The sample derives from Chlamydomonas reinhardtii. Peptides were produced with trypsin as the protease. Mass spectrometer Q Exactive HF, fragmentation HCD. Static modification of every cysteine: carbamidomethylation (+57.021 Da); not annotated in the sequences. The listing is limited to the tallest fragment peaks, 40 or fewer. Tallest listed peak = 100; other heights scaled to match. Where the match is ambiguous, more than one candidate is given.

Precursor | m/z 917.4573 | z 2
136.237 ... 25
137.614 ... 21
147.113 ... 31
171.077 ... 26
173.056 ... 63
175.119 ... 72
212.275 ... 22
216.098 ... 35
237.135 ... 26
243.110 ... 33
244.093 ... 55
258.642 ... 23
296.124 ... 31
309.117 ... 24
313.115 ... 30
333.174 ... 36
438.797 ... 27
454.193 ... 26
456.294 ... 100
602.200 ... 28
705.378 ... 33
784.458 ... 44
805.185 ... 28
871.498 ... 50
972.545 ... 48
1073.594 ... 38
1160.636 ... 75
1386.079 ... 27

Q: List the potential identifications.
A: DGASTNQSTTSTLNPLAR 0.99

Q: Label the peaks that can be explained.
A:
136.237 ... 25 [n/a]
137.614 ... 21 [n/a]
147.113 ... 31 [n/a]
171.077 ... 26 [n/a]
173.056 ... 63 [b2]
175.119 ... 72 [y1]
212.275 ... 22 [n/a]
216.098 ... 35 [a3]
237.135 ... 26 [n/a]
243.110 ... 33 [int NQ]
244.093 ... 55 [b3]
258.642 ... 23 [n/a]
296.124 ... 31 [n/a]
309.117 ... 24 [n/a]
313.115 ... 30 [b4-H2O]
333.174 ... 36 [n/a]
438.797 ... 27 [n/a]
454.193 ... 26 [n/a]
456.294 ... 100 [y4]
602.200 ... 28 [n/a]
705.378 ... 33 [n/a]
784.458 ... 44 [n/a]
805.185 ... 28 [n/a]
871.498 ... 50 [y8]
972.545 ... 48 [y9]
1073.594 ... 38 [y10]
1160.636 ... 75 [y11]
1386.079 ... 27 [n/a]